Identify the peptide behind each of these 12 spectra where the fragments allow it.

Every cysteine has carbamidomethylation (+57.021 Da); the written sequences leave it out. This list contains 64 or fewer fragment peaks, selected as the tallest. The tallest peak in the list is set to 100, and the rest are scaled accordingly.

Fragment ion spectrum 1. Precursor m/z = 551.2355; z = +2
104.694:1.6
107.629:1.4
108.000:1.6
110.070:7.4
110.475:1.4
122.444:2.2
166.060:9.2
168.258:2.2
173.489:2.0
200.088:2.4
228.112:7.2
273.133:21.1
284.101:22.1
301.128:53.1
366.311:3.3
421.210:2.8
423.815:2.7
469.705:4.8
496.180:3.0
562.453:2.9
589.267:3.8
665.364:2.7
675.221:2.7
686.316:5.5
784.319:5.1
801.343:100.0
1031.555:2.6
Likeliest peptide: YHPDRNQGD (0.70)
Identified fragments:
104.694:1.6 n/a
107.629:1.4 n/a
108.000:1.6 n/a
110.070:7.4 H immonium
110.475:1.4 n/a
122.444:2.2 n/a
166.060:9.2 n/a
168.258:2.2 n/a
173.489:2.0 n/a
200.088:2.4 n/a
228.112:7.2 n/a
273.133:21.1 a2
284.101:22.1 n/a
301.128:53.1 b2
366.311:3.3 n/a
421.210:2.8 n/a
423.815:2.7 n/a
469.705:4.8 y8++
496.180:3.0 n/a
562.453:2.9 n/a
589.267:3.8 y5
665.364:2.7 n/a
675.221:2.7 n/a
686.316:5.5 n/a
784.319:5.1 y7-NH3
801.343:100.0 y7
1031.555:2.6 n/a

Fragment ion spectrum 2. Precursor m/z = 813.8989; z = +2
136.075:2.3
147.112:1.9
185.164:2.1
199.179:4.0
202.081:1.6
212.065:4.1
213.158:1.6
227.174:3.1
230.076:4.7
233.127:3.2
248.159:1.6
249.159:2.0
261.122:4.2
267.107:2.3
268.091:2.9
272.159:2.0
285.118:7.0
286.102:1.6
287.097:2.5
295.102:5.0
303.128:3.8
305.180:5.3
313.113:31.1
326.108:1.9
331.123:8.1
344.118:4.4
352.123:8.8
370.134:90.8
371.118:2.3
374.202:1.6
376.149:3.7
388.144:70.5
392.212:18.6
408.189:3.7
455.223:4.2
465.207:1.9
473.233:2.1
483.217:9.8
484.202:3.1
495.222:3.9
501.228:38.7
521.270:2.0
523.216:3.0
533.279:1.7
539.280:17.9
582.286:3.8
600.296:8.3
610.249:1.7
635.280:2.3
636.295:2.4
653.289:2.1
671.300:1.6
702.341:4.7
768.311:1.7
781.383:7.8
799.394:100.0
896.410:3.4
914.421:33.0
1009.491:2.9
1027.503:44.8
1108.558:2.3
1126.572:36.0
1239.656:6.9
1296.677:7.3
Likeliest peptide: [+27.9949]-SNTGLVIDPYFSGTK (0.85)
Identified fragments:
136.075:2.3 Y immonium
147.112:1.9 y1
185.164:2.1 internal LV-CO
199.179:4.0 n/a
202.081:1.6 a2
212.065:4.1 b2-H2O
213.158:1.6 internal LV
227.174:3.1 n/a
230.076:4.7 b2
233.127:3.2 internal PY-CO
248.159:1.6 y2
249.159:2.0 n/a
261.122:4.2 internal PY
267.107:2.3 n/a
268.091:2.9 n/a
272.159:2.0 internal TGL
285.118:7.0 n/a
286.102:1.6 n/a
287.097:2.5 n/a
295.102:5.0 n/a
303.128:3.8 a3
305.180:5.3 y3
313.113:31.1 b3-H2O
326.108:1.9 n/a
331.123:8.1 b3
344.118:4.4 n/a
352.123:8.8 n/a
370.134:90.8 b4-H2O
371.118:2.3 b4-NH3
374.202:1.6 y4-H2O
376.149:3.7 internal DPY
388.144:70.5 b4
392.212:18.6 y4
408.189:3.7 internal PYF
455.223:4.2 n/a
465.207:1.9 n/a
473.233:2.1 a5
483.217:9.8 b5-H2O
484.202:3.1 b5-NH3
495.222:3.9 internal PYFS
501.228:38.7 b5
521.270:2.0 y5-H2O
523.216:3.0 internal DPYF
533.279:1.7 n/a
539.280:17.9 y5
582.286:3.8 b6-H2O
600.296:8.3 b6
610.249:1.7 n/a
635.280:2.3 n/a
636.295:2.4 n/a
653.289:2.1 internal PYFSGT
671.300:1.6 n/a
702.341:4.7 y6
768.311:1.7 n/a
781.383:7.8 y7-H2O
799.394:100.0 y7
896.410:3.4 y8-H2O
914.421:33.0 y8
1009.491:2.9 y9-H2O
1027.503:44.8 y9
1108.558:2.3 y10-H2O
1126.572:36.0 y10
1239.656:6.9 y11
1296.677:7.3 y12

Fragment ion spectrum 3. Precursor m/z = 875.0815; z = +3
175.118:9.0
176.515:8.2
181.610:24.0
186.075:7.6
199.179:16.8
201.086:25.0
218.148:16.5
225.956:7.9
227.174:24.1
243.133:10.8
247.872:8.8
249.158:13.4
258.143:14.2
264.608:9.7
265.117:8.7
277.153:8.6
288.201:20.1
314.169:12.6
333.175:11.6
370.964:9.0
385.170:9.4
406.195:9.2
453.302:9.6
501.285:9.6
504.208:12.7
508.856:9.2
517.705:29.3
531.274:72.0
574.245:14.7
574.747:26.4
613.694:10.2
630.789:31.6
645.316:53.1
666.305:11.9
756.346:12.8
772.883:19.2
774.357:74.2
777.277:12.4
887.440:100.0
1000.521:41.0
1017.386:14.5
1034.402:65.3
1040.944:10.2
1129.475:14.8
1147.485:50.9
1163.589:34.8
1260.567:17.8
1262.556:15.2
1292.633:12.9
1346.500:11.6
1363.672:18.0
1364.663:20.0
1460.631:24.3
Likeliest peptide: SAVEQ[+0.9840]QM[+15.9949]NELLAEYLLENPTDAK (0.45); else SAVEQQ[+0.9840]M[+15.9949]NELLAEYLLENPTDAK (0.40); else SAVEQQM[+15.9949]N[+0.9840]ELLAEYLLENPTDAK (0.10)
Identified fragments (top candidate):
175.118:9.0 n/a
176.515:8.2 n/a
181.610:24.0 n/a
186.075:7.6 n/a
199.179:16.8 internal LL-CO
201.086:25.0 internal AE
218.148:16.5 y2
225.956:7.9 n/a
227.174:24.1 internal LL
243.133:10.8 internal EL
247.872:8.8 n/a
249.158:13.4 internal YL-CO
258.143:14.2 b3
264.608:9.7 n/a
265.117:8.7 n/a
277.153:8.6 internal YL
288.201:20.1 n/a
314.169:12.6 internal LAE
333.175:11.6 y3
370.964:9.0 n/a
385.170:9.4 internal PTDA
406.195:9.2 internal EYL
453.302:9.6 n/a
501.285:9.6 n/a
504.208:12.7 internal M[+15.9949]NEL
508.856:9.2 n/a
517.705:29.3 n/a
531.274:72.0 y5
574.245:14.7 n/a
574.747:26.4 n/a
613.694:10.2 n/a
630.789:31.6 n/a
645.316:53.1 y6
666.305:11.9 n/a
756.346:12.8 y7-H2O
772.883:19.2 n/a
774.357:74.2 y7
777.277:12.4 n/a
887.440:100.0 y8
1000.521:41.0 y9
1017.386:14.5 n/a
1034.402:65.3 b9
1040.944:10.2 n/a
1129.475:14.8 b10-H2O
1147.485:50.9 b10
1163.589:34.8 y10
1260.567:17.8 b11
1262.556:15.2 n/a
1292.633:12.9 y11
1346.500:11.6 n/a
1363.672:18.0 y12
1364.663:20.0 n/a
1460.631:24.3 n/a

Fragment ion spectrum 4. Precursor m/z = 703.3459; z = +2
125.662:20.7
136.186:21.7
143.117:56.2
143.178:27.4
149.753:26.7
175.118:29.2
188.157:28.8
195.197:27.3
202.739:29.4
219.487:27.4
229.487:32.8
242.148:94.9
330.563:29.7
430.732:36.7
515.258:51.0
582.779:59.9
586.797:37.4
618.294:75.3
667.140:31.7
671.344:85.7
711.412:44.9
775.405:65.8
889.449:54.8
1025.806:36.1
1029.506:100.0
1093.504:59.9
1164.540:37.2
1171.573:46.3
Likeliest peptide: AVAAGM[+15.9949]NPM[+15.9949]DLKR (0.70)
Identified fragments:
125.662:20.7 n/a
136.186:21.7 n/a
143.117:56.2 a2
143.178:27.4 n/a
149.753:26.7 n/a
175.118:29.2 y1
188.157:28.8 n/a
195.197:27.3 n/a
202.739:29.4 n/a
219.487:27.4 n/a
229.487:32.8 n/a
242.148:94.9 b3
330.563:29.7 n/a
430.732:36.7 n/a
515.258:51.0 n/a
582.779:59.9 y10++
586.797:37.4 n/a
618.294:75.3 y11++
667.140:31.7 n/a
671.344:85.7 precursor-CH4SO++
711.412:44.9 y6-CH4SO
775.405:65.8 y6
889.449:54.8 y7
1025.806:36.1 n/a
1029.506:100.0 y9-CH4SO
1093.504:59.9 y9
1164.540:37.2 y10
1171.573:46.3 y11-CH4SO

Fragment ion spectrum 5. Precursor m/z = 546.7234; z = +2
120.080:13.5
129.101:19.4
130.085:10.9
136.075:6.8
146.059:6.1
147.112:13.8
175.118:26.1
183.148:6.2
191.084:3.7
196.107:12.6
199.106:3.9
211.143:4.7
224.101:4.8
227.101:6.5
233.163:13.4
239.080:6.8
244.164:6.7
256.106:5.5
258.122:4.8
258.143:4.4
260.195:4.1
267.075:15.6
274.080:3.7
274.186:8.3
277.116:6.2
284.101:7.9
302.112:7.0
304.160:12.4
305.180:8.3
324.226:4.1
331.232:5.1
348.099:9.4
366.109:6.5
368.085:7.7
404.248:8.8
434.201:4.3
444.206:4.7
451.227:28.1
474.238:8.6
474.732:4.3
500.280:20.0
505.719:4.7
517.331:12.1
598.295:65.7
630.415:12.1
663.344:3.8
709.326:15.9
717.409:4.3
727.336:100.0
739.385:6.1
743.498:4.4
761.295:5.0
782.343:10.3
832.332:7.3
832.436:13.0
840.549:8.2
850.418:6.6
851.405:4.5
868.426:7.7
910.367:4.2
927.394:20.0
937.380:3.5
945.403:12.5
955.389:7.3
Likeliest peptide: M[+15.9949]W[+31.9898]EFFER (0.90)
Identified fragments:
120.080:13.5 F immonium
129.101:19.4 n/a
130.085:10.9 n/a
136.075:6.8 n/a
146.059:6.1 n/a
147.112:13.8 n/a
175.118:26.1 y1
183.148:6.2 n/a
191.084:3.7 n/a
196.107:12.6 n/a
199.106:3.9 n/a
211.143:4.7 n/a
224.101:4.8 n/a
227.101:6.5 n/a
233.163:13.4 n/a
239.080:6.8 n/a
244.164:6.7 n/a
256.106:5.5 n/a
258.122:4.8 n/a
258.143:4.4 n/a
260.195:4.1 n/a
267.075:15.6 n/a
274.080:3.7 n/a
274.186:8.3 n/a
277.116:6.2 internal EF
284.101:7.9 n/a
302.112:7.0 b2-CH4SO
304.160:12.4 y2
305.180:8.3 n/a
324.226:4.1 n/a
331.232:5.1 n/a
348.099:9.4 b2-H2O
366.109:6.5 b2
368.085:7.7 n/a
404.248:8.8 n/a
434.201:4.3 y3-NH3
444.206:4.7 n/a
451.227:28.1 y3
474.238:8.6 n/a
474.732:4.3 n/a
500.280:20.0 n/a
505.719:4.7 n/a
517.331:12.1 n/a
598.295:65.7 y4
630.415:12.1 n/a
663.344:3.8 n/a
709.326:15.9 y5-H2O
717.409:4.3 n/a
727.336:100.0 y5
739.385:6.1 n/a
743.498:4.4 n/a
761.295:5.0 n/a
782.343:10.3 n/a
832.332:7.3 n/a
832.436:13.0 n/a
840.549:8.2 n/a
850.418:6.6 n/a
851.405:4.5 n/a
868.426:7.7 n/a
910.367:4.2 n/a
927.394:20.0 y6-H2O
937.380:3.5 n/a
945.403:12.5 y6
955.389:7.3 n/a

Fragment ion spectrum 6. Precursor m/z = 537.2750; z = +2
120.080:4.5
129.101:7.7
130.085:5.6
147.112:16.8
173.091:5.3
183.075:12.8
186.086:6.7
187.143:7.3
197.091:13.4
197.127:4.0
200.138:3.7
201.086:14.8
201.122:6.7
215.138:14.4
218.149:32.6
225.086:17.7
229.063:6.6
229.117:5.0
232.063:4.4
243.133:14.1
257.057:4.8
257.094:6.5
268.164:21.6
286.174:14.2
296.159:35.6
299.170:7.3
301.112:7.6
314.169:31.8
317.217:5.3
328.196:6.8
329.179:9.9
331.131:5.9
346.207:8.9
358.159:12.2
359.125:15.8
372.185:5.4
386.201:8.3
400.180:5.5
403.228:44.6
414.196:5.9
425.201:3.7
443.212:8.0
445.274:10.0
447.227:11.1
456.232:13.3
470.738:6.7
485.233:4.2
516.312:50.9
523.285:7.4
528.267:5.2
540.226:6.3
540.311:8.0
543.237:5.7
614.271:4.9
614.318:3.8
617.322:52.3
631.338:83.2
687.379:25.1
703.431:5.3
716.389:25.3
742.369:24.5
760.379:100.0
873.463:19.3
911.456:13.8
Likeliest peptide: [+27.9949]-ATLEDLGQAK (0.80); else AT[+27.9949]LEDLGQAK (0.10)
Identified fragments (top candidate):
120.080:4.5 n/a
129.101:7.7 y1-H2O
130.085:5.6 y1-NH3
147.112:16.8 y1
173.091:5.3 a2
183.075:12.8 b2-H2O
186.086:6.7 internal GQ
187.143:7.3 internal TL-CO
197.091:13.4 n/a
197.127:4.0 internal TL-H2O
200.138:3.7 y2-H2O
201.086:14.8 b2
201.122:6.7 y2-NH3
215.138:14.4 internal TL
218.149:32.6 y2
225.086:17.7 n/a
229.063:6.6 n/a
229.117:5.0 internal DL
232.063:4.4 n/a
243.133:14.1 internal LE
257.057:4.8 n/a
257.094:6.5 n/a
268.164:21.6 n/a
286.174:14.2 a3
296.159:35.6 b3-H2O
299.170:7.3 internal LGQ
301.112:7.6 n/a
314.169:31.8 b3
317.217:5.3 n/a
328.196:6.8 y3-H2O
329.179:9.9 y3-NH3
331.131:5.9 n/a
346.207:8.9 y3
358.159:12.2 internal LED
359.125:15.8 n/a
372.185:5.4 n/a
386.201:8.3 y4-NH3
400.180:5.5 n/a
403.228:44.6 y4
414.196:5.9 internal DLGQ
425.201:3.7 b4-H2O
443.212:8.0 b4
445.274:10.0 n/a
447.227:11.1 n/a
456.232:13.3 n/a
470.738:6.7 n/a
485.233:4.2 n/a
516.312:50.9 y5
523.285:7.4 n/a
528.267:5.2 precursor-H2O++
540.226:6.3 b5-H2O
540.311:8.0 n/a
543.237:5.7 n/a
614.271:4.9 n/a
614.318:3.8 n/a
617.322:52.3 n/a
631.338:83.2 y6
687.379:25.1 n/a
703.431:5.3 n/a
716.389:25.3 n/a
742.369:24.5 y7-H2O
760.379:100.0 y7
873.463:19.3 y8
911.456:13.8 n/a

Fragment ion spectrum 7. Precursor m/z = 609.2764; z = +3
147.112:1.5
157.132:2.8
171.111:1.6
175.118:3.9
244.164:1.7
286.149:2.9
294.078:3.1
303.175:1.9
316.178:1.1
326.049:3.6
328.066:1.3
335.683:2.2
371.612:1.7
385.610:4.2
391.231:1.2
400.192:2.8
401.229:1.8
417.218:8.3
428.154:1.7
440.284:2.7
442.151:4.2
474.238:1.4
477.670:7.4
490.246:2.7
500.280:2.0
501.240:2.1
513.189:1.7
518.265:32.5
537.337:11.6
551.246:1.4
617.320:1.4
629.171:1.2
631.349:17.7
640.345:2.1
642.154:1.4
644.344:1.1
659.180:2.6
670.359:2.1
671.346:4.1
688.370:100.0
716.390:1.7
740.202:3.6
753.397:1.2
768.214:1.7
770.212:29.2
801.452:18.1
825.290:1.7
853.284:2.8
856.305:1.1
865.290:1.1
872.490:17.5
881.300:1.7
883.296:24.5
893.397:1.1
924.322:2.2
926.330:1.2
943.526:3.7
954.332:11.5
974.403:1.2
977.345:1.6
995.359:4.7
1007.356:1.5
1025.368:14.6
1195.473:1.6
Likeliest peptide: ADISSDQIAAIGITNQR with an iron(III) ion in place of three protons (+52.911 Da); the site is not settled (0.90)
Identified fragments:
147.112:1.5 n/a
157.132:2.8 n/a
171.111:1.6 internal IG
175.118:3.9 y1
244.164:1.7 n/a
286.149:2.9 y2-NH3
294.078:3.1 n/a
303.175:1.9 y2
316.178:1.1 y5++
326.049:3.6 n/a
328.066:1.3 n/a
335.683:2.2 y6-H2O++
371.612:1.7 n/a
385.610:4.2 n/a
391.231:1.2 n/a
400.192:2.8 y3-NH3
401.229:1.8 y7++
417.218:8.3 y3
428.154:1.7 n/a
440.284:2.7 n/a
442.151:4.2 n/a
474.238:1.4 n/a
477.670:7.4 n/a
490.246:2.7 n/a
500.280:2.0 n/a
501.240:2.1 y4-NH3
513.189:1.7 n/a
518.265:32.5 y4
537.337:11.6 n/a
551.246:1.4 n/a
617.320:1.4 n/a
629.171:1.2 n/a
631.349:17.7 y5
640.345:2.1 n/a
642.154:1.4 b6
644.344:1.1 n/a
659.180:2.6 n/a
670.359:2.1 y6-H2O
671.346:4.1 y6-NH3
688.370:100.0 y6
716.390:1.7 n/a
740.202:3.6 n/a
753.397:1.2 n/a
768.214:1.7 n/a
770.212:29.2 b7
801.452:18.1 y7
825.290:1.7 n/a
853.284:2.8 n/a
856.305:1.1 n/a
865.290:1.1 b8-H2O
872.490:17.5 y8
881.300:1.7 n/a
883.296:24.5 b8
893.397:1.1 n/a
924.322:2.2 n/a
926.330:1.2 n/a
943.526:3.7 y9
954.332:11.5 b9
974.403:1.2 n/a
977.345:1.6 n/a
995.359:4.7 n/a
1007.356:1.5 b10-H2O
1025.368:14.6 b10
1195.473:1.6 b12

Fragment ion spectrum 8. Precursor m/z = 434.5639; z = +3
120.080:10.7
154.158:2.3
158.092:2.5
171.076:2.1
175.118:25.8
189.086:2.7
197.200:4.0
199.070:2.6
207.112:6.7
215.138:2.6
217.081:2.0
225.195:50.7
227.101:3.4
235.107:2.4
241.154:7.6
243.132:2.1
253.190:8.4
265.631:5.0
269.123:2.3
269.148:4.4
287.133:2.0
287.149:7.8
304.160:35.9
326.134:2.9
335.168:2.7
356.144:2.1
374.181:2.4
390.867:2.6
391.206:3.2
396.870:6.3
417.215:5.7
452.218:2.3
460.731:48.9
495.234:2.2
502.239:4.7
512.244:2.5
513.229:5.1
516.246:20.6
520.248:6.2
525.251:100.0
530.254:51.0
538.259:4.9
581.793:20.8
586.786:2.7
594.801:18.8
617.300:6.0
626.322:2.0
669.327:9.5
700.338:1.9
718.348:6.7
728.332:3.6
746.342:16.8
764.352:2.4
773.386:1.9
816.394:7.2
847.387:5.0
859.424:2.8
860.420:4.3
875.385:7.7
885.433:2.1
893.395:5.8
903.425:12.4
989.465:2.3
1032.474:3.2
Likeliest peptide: [+26.0157]-ILESFRPEER (0.90)
Identified fragments:
120.080:10.7 F immonium
154.158:2.3 n/a
158.092:2.5 y1-NH3
171.076:2.1 n/a
175.118:25.8 y1
189.086:2.7 internal ES-CO
197.200:4.0 n/a
199.070:2.6 internal ES-H2O
207.112:6.7 internal SF-CO
215.138:2.6 internal LE-CO
217.081:2.0 internal ES
225.195:50.7 a2
227.101:3.4 internal PE
235.107:2.4 internal SF
241.154:7.6 n/a
243.132:2.1 internal LE
253.190:8.4 b2
265.631:5.0 y4++
269.123:2.3 n/a
269.148:4.4 n/a
287.133:2.0 y2-NH3
287.149:7.8 n/a
304.160:35.9 y2
326.134:2.9 n/a
335.168:2.7 y5-NH3++
356.144:2.1 internal PEE
374.181:2.4 n/a
390.867:2.6 n/a
391.206:3.2 internal SFR
396.870:6.3 n/a
417.215:5.7 y6++
452.218:2.3 y7-NH3++
460.731:48.9 y7++
495.234:2.2 n/a
502.239:4.7 n/a
512.244:2.5 y4-H2O
513.229:5.1 y4-NH3
516.246:20.6 y8-H2O++
520.248:6.2 internal ESFR
525.251:100.0 y8++
530.254:51.0 y4
538.259:4.9 n/a
581.793:20.8 y9++
586.786:2.7 n/a
594.801:18.8 n/a
617.300:6.0 n/a
626.322:2.0 n/a
669.327:9.5 y5-NH3
700.338:1.9 n/a
718.348:6.7 n/a
728.332:3.6 n/a
746.342:16.8 n/a
764.352:2.4 n/a
773.386:1.9 n/a
816.394:7.2 y6-NH3
847.387:5.0 n/a
859.424:2.8 n/a
860.420:4.3 n/a
875.385:7.7 n/a
885.433:2.1 n/a
893.395:5.8 n/a
903.425:12.4 y7-NH3
989.465:2.3 n/a
1032.474:3.2 y8-NH3

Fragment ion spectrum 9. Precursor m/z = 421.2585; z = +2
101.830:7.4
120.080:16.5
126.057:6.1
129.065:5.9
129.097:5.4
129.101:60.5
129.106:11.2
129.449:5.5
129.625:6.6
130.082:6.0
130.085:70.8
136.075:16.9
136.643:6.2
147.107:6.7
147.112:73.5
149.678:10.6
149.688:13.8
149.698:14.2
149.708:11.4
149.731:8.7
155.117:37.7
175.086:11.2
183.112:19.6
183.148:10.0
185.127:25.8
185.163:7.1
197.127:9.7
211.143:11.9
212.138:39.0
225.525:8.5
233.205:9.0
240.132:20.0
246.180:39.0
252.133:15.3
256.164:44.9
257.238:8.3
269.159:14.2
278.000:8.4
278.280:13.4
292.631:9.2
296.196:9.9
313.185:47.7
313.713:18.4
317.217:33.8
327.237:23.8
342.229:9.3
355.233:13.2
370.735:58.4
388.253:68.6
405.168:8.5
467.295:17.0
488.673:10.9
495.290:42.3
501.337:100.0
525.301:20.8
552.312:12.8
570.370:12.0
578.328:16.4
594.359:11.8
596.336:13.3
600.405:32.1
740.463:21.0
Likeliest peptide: TGT[-18.0106]VLAAVK (0.75); else T[-18.0106]GTVLAAVK (0.15)
Identified fragments (top candidate):
101.830:7.4 n/a
120.080:16.5 n/a
126.057:6.1 n/a
129.065:5.9 n/a
129.097:5.4 n/a
129.101:60.5 y1-H2O
129.106:11.2 n/a
129.449:5.5 n/a
129.625:6.6 n/a
130.082:6.0 n/a
130.085:70.8 y1-NH3
136.075:16.9 n/a
136.643:6.2 n/a
147.107:6.7 n/a
147.112:73.5 y1
149.678:10.6 n/a
149.688:13.8 n/a
149.698:14.2 n/a
149.708:11.4 n/a
149.731:8.7 n/a
155.117:37.7 internal T[-18.0106]V-CO
175.086:11.2 n/a
183.112:19.6 internal T[-18.0106]V
183.148:10.0 n/a
185.127:25.8 internal LA
185.163:7.1 n/a
197.127:9.7 n/a
211.143:11.9 n/a
212.138:39.0 n/a
225.525:8.5 n/a
233.205:9.0 n/a
240.132:20.0 internal GT[-18.0106]V
246.180:39.0 y2
252.133:15.3 n/a
256.164:44.9 internal LAA
257.238:8.3 n/a
269.159:14.2 n/a
278.000:8.4 n/a
278.280:13.4 n/a
292.631:9.2 n/a
296.196:9.9 internal T[-18.0106]VL
313.185:47.7 n/a
313.713:18.4 n/a
317.217:33.8 y3
327.237:23.8 n/a
342.229:9.3 n/a
355.233:13.2 internal VLAA
370.735:58.4 y8++
388.253:68.6 y4
405.168:8.5 n/a
467.295:17.0 n/a
488.673:10.9 n/a
495.290:42.3 n/a
501.337:100.0 y5
525.301:20.8 b6
552.312:12.8 n/a
570.370:12.0 n/a
578.328:16.4 b7-H2O
594.359:11.8 n/a
596.336:13.3 b7
600.405:32.1 y6
740.463:21.0 y8

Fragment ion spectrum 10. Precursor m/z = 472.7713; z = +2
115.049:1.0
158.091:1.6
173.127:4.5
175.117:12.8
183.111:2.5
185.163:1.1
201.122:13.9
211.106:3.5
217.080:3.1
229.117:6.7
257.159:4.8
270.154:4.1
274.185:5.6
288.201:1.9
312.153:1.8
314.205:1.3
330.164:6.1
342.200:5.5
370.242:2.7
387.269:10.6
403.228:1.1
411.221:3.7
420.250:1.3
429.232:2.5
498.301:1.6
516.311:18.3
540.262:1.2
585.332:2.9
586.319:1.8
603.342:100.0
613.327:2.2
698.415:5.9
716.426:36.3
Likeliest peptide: [+27.9949]-SILSELVR (0.85); else S[+27.9949]ILSELVR (0.05)
Identified fragments (top candidate):
115.049:1.0 n/a
158.091:1.6 y1-NH3
173.127:4.5 n/a
175.117:12.8 y1
183.111:2.5 n/a
185.163:1.1 n/a
201.122:13.9 a2
211.106:3.5 b2-H2O
217.080:3.1 internal SE
229.117:6.7 b2
257.159:4.8 y2-NH3
270.154:4.1 n/a
274.185:5.6 y2
288.201:1.9 n/a
312.153:1.8 internal LSE-H2O
314.205:1.3 a3
330.164:6.1 internal LSE
342.200:5.5 b3
370.242:2.7 y3-NH3
387.269:10.6 y3
403.228:1.1 n/a
411.221:3.7 b4-H2O
420.250:1.3 n/a
429.232:2.5 b4
498.301:1.6 y4-H2O
516.311:18.3 y4
540.262:1.2 b5-H2O
585.332:2.9 y5-H2O
586.319:1.8 y5-NH3
603.342:100.0 y5
613.327:2.2 n/a
698.415:5.9 y6-H2O
716.426:36.3 y6

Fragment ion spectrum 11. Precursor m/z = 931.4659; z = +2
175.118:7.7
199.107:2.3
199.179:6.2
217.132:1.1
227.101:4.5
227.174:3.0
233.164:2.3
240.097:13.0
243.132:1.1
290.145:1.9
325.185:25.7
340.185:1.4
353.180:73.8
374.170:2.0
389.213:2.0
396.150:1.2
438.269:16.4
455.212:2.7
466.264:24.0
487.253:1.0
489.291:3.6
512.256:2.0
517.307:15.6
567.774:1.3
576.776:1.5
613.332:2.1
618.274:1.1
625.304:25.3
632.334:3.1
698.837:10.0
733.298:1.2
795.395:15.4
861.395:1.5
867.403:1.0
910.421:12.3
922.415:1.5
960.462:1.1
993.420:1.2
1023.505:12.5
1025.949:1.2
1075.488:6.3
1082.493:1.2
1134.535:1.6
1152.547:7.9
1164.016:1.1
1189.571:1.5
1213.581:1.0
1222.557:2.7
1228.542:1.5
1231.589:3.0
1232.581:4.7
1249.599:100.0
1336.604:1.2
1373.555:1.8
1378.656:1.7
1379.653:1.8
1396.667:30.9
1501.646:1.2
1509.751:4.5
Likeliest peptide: [-18.0106]-EQIIFPEIDYDKVDR (0.75)
Identified fragments:
175.118:7.7 y1
199.107:2.3 internal PE-CO
199.179:6.2 internal II-CO
217.132:1.1 n/a
227.101:4.5 internal PE
227.174:3.0 internal II
233.164:2.3 n/a
240.097:13.0 b2
243.132:1.1 internal EI
290.145:1.9 y2
325.185:25.7 a3
340.185:1.4 internal PEI
353.180:73.8 b3
374.170:2.0 internal FPE
389.213:2.0 y3
396.150:1.2 n/a
438.269:16.4 a4
455.212:2.7 internal PEID
466.264:24.0 b4
487.253:1.0 internal IFPE
489.291:3.6 n/a
512.256:2.0 y8++
517.307:15.6 y4
567.774:1.3 y9-H2O++
576.776:1.5 y9++
613.332:2.1 b5
618.274:1.1 internal PEIDY
625.304:25.3 y10++
632.334:3.1 y5
698.837:10.0 y11++
733.298:1.2 internal PEIDYD
795.395:15.4 y6
861.395:1.5 n/a
867.403:1.0 n/a
910.421:12.3 y7
922.415:1.5 n/a
960.462:1.1 n/a
993.420:1.2 n/a
1023.505:12.5 y8
1025.949:1.2 n/a
1075.488:6.3 n/a
1082.493:1.2 n/a
1134.535:1.6 y9-H2O
1152.547:7.9 y9
1164.016:1.1 n/a
1189.571:1.5 n/a
1213.581:1.0 b10-NH3
1222.557:2.7 n/a
1228.542:1.5 n/a
1231.589:3.0 y10-H2O
1232.581:4.7 y10-NH3
1249.599:100.0 y10
1336.604:1.2 n/a
1373.555:1.8 n/a
1378.656:1.7 y11-H2O
1379.653:1.8 y11-H2O M+1
1396.667:30.9 y11
1501.646:1.2 n/a
1509.751:4.5 y12

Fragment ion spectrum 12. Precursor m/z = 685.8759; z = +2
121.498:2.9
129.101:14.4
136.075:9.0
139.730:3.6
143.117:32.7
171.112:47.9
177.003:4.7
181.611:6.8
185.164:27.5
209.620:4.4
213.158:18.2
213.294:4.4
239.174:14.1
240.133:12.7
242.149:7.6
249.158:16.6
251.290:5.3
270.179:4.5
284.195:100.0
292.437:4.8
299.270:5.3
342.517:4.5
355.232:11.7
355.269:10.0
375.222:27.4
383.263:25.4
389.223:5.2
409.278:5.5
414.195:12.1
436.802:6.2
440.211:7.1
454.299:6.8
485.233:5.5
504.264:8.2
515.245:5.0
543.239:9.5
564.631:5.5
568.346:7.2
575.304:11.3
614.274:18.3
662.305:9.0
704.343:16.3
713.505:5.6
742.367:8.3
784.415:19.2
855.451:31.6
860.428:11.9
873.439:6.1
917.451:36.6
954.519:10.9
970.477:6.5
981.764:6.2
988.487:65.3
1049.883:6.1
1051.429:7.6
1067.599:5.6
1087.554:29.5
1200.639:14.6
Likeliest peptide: AVLVAGGVEAEKLD (0.99)
Identified fragments:
121.498:2.9 n/a
129.101:14.4 n/a
136.075:9.0 n/a
139.730:3.6 n/a
143.117:32.7 a2
171.112:47.9 b2
177.003:4.7 n/a
181.611:6.8 n/a
185.164:27.5 internal VL-CO
209.620:4.4 n/a
213.158:18.2 internal VL
213.294:4.4 n/a
239.174:14.1 n/a
240.133:12.7 n/a
242.149:7.6 n/a
249.158:16.6 n/a
251.290:5.3 n/a
270.179:4.5 n/a
284.195:100.0 b3
292.437:4.8 n/a
299.270:5.3 n/a
342.517:4.5 n/a
355.232:11.7 n/a
355.269:10.0 a4
375.222:27.4 y3
383.263:25.4 b4
389.223:5.2 n/a
409.278:5.5 n/a
414.195:12.1 n/a
436.802:6.2 n/a
440.211:7.1 n/a
454.299:6.8 b5
485.233:5.5 n/a
504.264:8.2 y4
515.245:5.0 n/a
543.239:9.5 n/a
564.631:5.5 n/a
568.346:7.2 b7
575.304:11.3 y5
614.274:18.3 n/a
662.305:9.0 n/a
704.343:16.3 y6
713.505:5.6 n/a
742.367:8.3 n/a
784.415:19.2 n/a
855.451:31.6 n/a
860.428:11.9 y8
873.439:6.1 n/a
917.451:36.6 y9
954.519:10.9 n/a
970.477:6.5 y10-H2O
981.764:6.2 n/a
988.487:65.3 y10
1049.883:6.1 n/a
1051.429:7.6 n/a
1067.599:5.6 n/a
1087.554:29.5 y11
1200.639:14.6 y12

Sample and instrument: Proteins were subjected to digestion with trypsin. Spectra from Orbitrap Fusion Lumos, fragmentation method HCD.